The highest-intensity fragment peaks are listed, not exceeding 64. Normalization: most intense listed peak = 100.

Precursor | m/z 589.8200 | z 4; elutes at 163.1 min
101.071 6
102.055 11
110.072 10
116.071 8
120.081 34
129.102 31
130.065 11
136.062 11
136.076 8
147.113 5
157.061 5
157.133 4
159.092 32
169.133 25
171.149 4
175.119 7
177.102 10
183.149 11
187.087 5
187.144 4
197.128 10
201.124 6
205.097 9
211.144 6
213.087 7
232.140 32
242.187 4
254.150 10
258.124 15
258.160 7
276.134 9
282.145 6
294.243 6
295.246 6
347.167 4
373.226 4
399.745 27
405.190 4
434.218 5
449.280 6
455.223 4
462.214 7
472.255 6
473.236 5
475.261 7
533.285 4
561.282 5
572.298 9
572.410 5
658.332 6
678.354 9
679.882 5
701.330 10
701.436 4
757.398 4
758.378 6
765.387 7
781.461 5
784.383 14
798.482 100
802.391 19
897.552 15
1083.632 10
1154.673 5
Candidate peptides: {"KQDTVETPVGFAWVPLLKDGR": "99%"}
Theoretical neutral mass: 2355.2587 Da | Precursor error: -3.3 ppm | Share of listed intensity explained: 72% | Protein: Dedicator of cytokinesis protein 11 (DOCK11, Q5JSL3) | Neutral mass: 2355.251 Da | Order taken from the database: K1-T4, E6-T7, P8-V9, G10-F11
Fragment assignments: 101.07 immonium Q; 102.06 immonium E; 120.08 b2-H2O++; 159.09 y4+++; 169.13 int(PV-CO); 175.12 y1+; 177.10 int(GF-CO); 183.15 int(PL-CO); 197.13 int(PV); 201.12 int(TV); 205.10 int(GF); 211.14 int(PL); 232.14 y2+; 242.19 int(LK); 254.15 int(PVG); 258.12 int(AW); 276.13 int(GFA); 347.17 y3+; 399.75 y7++; 405.19 int(FAW); 449.28 y8++; 455.22 b4-H2O+; 462.21 int(GFAW); 472.26 int(PVGFA); 473.24 b4+; 475.26 y4+; 572.30 b5+; 658.33 int(PVGFAW); 679.88 y12++; 701.44 y6+; 781.46 y7-NH3+; 784.38 b7-H2O+; 798.48 y7+; 802.39 b7+; 897.55 y8+; 1083.63 y9+; 1154.67 y10+

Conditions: Sample: Homo sapiens. Conditions of this sample: material: peripheral blood mononuclear cells; treatment: inflammatory stimulation; extract: nuclear proteins; method: Q Exactive LC-MS/MS. Enzyme used for proteolysis: trypsin. MS/MS fragmentation: HCD.